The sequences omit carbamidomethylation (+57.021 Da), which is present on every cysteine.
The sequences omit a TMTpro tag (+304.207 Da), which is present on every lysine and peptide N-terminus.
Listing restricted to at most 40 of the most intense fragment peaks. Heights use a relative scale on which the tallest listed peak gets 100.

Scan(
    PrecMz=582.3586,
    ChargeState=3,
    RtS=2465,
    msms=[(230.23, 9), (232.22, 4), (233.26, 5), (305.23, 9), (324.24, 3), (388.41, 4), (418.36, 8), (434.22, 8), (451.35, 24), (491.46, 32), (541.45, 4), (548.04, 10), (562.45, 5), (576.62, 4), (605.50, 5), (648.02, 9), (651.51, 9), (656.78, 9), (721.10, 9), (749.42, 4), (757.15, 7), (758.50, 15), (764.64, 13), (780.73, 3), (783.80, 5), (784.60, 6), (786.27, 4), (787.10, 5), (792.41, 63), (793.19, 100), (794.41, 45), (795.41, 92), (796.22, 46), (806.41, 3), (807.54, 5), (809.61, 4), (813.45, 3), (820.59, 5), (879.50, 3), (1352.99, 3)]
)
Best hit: EKDLAEK, probability 0.99
Elemental formula: C59[13C]21H136N12[15N]6O23
Monoisotopic mass: 1744.0552 Da
Precursor mass error: -0.7 ppm
Share of listed intensity explained: 21%
Backbone bonds with an ion: 5 of 6
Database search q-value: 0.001
Protein: U4/U6.U5 tri-snRNP-associated protein 1 (SART1, O43290)
Location: 213-219
Species: Homo sapiens
Stretches of unproven order: A5-E6
Interpreted peaks:
434.22,b1
451.35,y1
491.46,b3(2+)
548.04,b4(2+)
562.45,y2-18
576.62,parent-18(3+)
648.02,b6(2+)
651.51,y3
656.78,y6(2+)
764.64,y4
879.50,y5

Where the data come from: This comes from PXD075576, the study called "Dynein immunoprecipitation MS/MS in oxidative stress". Species: Homo sapiens. Digested with trypsin. Spectra were recorded on Orbitrap Eclipse using HCD fragmentation. The fragment scans are low resolution (about ±0.5 m/z).